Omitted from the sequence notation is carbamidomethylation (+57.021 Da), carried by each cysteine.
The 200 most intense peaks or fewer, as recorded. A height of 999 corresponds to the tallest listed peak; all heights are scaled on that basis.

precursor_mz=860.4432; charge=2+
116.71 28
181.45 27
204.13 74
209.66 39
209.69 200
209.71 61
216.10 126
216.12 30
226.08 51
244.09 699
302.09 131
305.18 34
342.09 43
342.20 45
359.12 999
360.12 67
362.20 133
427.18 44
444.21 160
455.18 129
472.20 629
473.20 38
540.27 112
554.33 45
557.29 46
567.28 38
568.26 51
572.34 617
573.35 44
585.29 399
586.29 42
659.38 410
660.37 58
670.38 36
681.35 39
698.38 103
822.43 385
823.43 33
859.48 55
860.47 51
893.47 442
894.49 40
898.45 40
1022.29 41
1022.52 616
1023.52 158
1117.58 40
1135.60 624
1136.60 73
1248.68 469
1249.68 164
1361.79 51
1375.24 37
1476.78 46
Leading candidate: NEDILLEAYSPLGTGK
Probability: 0.99
Theoretical neutral mass: 1718.8727 Da; Bond coverage: 12 of 15; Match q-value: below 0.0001; Observed mass: 1718.872 Da
Assigned peaks:
204.13,y(2)
216.10,a(2)
226.08,b(2)-H2O
244.09,b(2)
305.18,y(3)
342.09,b(3)-NH3
342.20,internal DIL
359.12,b(3)
360.12,b(3)+i
362.20,y(4)
444.21,a(4)
455.18,b(4)-NH3
472.20,b(4)
473.20,b(4)+i
554.33,y(6)-H2O
557.29,a(5)
567.28,b(5)-H2O
568.26,b(5)-NH3
572.34,y(6)
573.35,y(6)+i
585.29,b(5)
586.29,b(5)+i
659.38,y(7)
660.37,y(7)+i
670.38,a(6)
681.35,b(6)-NH3
698.38,b(6)
822.43,y(8)
823.43,y(8)+i
893.47,y(9)
898.45,b(8)
1022.52,y(10)
1023.52,y(10)+i
1117.58,y(11)-H2O
1135.60,y(11)
1136.60,y(11)+i
1248.68,y(12)
1249.68,y(12)+i
1476.78,y(14)

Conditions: Recorded for this sample: organism: Liquorilactobacillus hordei; strain: TMW 1.1822; material: whole culture cells; treatment: none (single culture); time: 10 hour; medium: water kefir medium. Enzyme: trypsin. These are HCD spectra acquired on Q Exactive HF.